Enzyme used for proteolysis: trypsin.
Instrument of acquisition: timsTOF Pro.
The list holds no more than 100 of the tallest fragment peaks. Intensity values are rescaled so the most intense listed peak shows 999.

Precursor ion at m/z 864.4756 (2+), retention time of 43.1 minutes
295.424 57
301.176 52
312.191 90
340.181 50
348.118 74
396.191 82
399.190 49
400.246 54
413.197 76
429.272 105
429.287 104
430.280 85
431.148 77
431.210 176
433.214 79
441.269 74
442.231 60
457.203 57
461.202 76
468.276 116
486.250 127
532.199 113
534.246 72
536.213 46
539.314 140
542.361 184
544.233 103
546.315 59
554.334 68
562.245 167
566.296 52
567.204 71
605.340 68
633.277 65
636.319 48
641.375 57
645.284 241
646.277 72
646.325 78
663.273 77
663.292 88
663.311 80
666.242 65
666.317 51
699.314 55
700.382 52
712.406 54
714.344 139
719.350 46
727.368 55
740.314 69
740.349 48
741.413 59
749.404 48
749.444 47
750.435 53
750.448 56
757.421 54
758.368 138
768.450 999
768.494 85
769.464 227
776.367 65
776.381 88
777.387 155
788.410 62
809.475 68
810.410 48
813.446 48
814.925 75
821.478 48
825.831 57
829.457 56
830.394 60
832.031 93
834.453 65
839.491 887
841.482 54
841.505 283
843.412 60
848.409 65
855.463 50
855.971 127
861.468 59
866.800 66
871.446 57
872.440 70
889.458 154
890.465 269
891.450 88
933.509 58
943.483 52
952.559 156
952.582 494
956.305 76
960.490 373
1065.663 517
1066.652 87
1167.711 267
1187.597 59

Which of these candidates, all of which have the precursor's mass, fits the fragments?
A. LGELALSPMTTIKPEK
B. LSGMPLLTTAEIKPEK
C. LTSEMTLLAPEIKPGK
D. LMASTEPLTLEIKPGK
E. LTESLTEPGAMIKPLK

C
Count of matched b and y ions: 0 for A, 2 for B, 13 for C, 3 for D and 4 for E.

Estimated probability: 99%
Fragment ions: {"340.18": "PEI internal", "348.12": "SEM internal", "413.20": "b4-H2O+", "429.29": "y4+", "431.21": "b4+", "468.28": "y9-NH3++", "542.36": "y5+", "544.23": "b5-H2O+", "562.25": "b5+", "645.28": "b6-H2O+", "663.31": "b6+", "750.45": "y7-H2O+", "757.42": "y14++", "758.37": "b7-H2O+", "768.45": "y7+", "776.38": "b7+", "821.48": "y8-H2O+", "839.49": "y8+", "855.46": "parent-H2O++", "855.97": "parent-NH3++", "861.47": "a8+", "871.45": "b8-H2O+", "889.46": "b8+", "952.58": "y9+", "960.49": "b9+", "1065.66": "y10+"}